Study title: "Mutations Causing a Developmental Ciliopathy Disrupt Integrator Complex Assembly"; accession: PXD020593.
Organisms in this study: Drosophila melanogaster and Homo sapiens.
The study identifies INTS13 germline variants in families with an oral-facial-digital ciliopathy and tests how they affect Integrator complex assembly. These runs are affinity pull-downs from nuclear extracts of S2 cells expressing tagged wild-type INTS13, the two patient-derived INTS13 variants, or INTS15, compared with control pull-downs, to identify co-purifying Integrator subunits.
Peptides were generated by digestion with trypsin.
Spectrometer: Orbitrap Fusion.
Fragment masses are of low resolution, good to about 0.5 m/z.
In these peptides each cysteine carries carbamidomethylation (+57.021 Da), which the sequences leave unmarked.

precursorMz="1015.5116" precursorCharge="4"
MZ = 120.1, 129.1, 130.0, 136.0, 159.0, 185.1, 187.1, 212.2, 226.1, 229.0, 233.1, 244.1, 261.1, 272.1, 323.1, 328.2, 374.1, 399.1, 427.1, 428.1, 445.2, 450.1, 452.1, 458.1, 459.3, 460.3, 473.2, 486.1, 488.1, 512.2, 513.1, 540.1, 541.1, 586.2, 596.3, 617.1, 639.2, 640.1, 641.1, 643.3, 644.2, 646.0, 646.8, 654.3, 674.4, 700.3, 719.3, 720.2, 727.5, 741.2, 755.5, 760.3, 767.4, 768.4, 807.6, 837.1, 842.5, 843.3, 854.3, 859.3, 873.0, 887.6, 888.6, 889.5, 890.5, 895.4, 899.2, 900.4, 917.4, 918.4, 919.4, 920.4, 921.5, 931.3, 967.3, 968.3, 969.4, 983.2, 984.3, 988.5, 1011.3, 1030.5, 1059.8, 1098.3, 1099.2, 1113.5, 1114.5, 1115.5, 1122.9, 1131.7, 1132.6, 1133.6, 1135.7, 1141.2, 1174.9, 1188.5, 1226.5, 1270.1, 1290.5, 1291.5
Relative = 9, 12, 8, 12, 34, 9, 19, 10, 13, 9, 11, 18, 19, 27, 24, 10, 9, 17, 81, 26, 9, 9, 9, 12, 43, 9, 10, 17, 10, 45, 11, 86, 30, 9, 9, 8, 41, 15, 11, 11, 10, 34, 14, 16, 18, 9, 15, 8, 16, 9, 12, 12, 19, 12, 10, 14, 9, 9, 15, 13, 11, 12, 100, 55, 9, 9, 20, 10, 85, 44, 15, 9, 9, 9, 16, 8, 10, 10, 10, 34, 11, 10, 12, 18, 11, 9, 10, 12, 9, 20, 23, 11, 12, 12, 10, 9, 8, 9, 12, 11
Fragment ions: immonium F at 120.1, y1-H2O at 129.1, immonium Y at 136.0, immonium W at 159.0, y2-H2O at 226.1, y2 at 244.1, b3 at 427.1, b3 M+1 at 428.1, y8²⁺ at 459.3, y4 at 473.2, a4 at 512.2, b4 at 540.1, b4 M+1 at 541.1, y5 at 586.2, b5 at 639.2, b5 M+1 at 640.1, y11²⁺ at 646.0, y15²⁺ at 888.6, y8 at 917.4, y8 M+1 at 918.4, b8-NH3 at 967.3, b8-NH3 M+1 at 968.3, y24³⁺ at 988.5, prec-H2O⁴⁺ at 1011.3, y9 at 1030.5, y11 at 1290.5, y11 M+1 at 1291.5
Top candidate: [Gln->pyro-Glu]-QEWIVEDTIGNWWRPNFEPPQYPYIPPHITKPK (near certain)
Monoisotopic mass: 4058.0155 Da
Precursor mass error: +0.4 ppm
Organism: Drosophila melanogaster
Precursor neutral mass: 4058.017 Da